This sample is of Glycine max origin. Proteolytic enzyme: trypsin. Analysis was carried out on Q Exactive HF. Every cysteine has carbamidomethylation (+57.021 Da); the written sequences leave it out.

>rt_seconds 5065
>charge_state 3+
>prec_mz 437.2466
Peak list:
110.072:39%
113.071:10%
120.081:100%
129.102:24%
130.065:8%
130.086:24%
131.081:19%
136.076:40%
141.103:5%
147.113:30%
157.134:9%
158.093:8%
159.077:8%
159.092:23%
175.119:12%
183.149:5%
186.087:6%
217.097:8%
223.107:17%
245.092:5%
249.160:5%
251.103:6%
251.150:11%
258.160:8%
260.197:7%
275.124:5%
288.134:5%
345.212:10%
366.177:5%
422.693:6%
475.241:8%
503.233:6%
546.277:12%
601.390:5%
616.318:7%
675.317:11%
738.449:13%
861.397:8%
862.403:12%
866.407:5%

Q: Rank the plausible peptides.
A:
#1 ASYLHHLDLLK 99%

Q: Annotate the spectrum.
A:
110.072	imm(H)
129.102	y1-H2O
130.086	y1-NH3
131.081	a2
136.076	imm(Y)
147.113	y1
159.077	b2
260.197	y2
366.177	int HLD
503.233	int HHLD
601.390	y5
738.449	y6
Probable second peptide in the scan: FNALWEAHYR (3+, m/z 436.21): y1 175.119, y3 475.241, y4 546.277, y5 675.317, y6 861.397